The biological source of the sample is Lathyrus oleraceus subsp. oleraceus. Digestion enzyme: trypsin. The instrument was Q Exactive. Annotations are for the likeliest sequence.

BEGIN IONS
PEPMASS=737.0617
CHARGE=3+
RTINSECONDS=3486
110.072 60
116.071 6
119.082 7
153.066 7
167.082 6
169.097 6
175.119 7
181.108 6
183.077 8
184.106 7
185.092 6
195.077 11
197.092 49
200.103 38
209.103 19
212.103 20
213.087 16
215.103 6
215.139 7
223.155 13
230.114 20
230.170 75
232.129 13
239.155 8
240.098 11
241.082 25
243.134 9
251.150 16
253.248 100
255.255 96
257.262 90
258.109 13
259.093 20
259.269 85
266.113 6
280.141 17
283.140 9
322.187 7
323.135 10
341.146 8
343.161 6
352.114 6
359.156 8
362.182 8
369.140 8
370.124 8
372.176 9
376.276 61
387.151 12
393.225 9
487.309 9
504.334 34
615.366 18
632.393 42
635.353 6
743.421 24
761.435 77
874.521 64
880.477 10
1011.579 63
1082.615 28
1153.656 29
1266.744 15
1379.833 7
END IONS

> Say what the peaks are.
376.276: y1
504.334: y2
632.393: y3
761.435: y4
874.521: y5
1011.579: y6
1082.615: y7
1153.656: y8
1266.744: y9
1379.833: y10
215.103: b2
343.161: b3
487.309: y2-17
615.366: y3-17
743.421: y4-18
197.092: b2-18
116.071: a1
280.141: int(AAH)
322.187: int(AHL)
341.146: int(TQE-18)
359.156: int(TQE)
369.140: int(QEE-18)
372.176: int(EEL)
387.151: int(QEE)
393.225: int(LAAH)
110.072: imm H
230.170: cleaved tag

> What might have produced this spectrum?
[Acetyl]-TAQTQEELLAAHLEQQK[TMT6plex] - very high

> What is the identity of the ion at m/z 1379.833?
Ion: y10. m/z: 1379.833. Corresponds to the last 10 residues (LLAAHLEQQK), charge 1+.